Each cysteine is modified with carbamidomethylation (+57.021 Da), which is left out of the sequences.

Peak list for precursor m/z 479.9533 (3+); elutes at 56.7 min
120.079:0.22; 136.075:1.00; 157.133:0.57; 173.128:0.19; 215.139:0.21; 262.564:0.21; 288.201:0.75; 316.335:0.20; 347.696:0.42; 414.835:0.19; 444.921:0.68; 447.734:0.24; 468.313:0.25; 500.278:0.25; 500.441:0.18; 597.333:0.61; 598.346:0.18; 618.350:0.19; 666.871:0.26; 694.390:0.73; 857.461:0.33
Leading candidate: AIIGLIYPPPDIR
Posterior probability: 0.99
Modified residues: none; Monoisotopic mass: 1436.8391 Da; Cleavages seen: 6 of 12; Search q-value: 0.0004; Taxon: Caenorhabditis elegans; Precursor neutral mass: 1436.838 Da; Order taken from the database: A1-L5, P10-D11, I12-R13
Fragment annotation:
  288.20 y2
  500.28 y4
  597.33 y5
  694.39 y6
  347.70 y6(2+)
  857.46 y7
  468.31 b5
  618.35 y11-H2O(2+)
  157.13 a2
  136.08 Y immonium

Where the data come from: Organism(s): Caenorhabditis elegans. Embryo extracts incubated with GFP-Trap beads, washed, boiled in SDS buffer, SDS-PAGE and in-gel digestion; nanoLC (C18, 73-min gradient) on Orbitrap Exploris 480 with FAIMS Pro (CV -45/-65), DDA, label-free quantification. Protein digestion was performed with trypsin. Instrument: Orbitrap Exploris 480; fragmentation: HCD.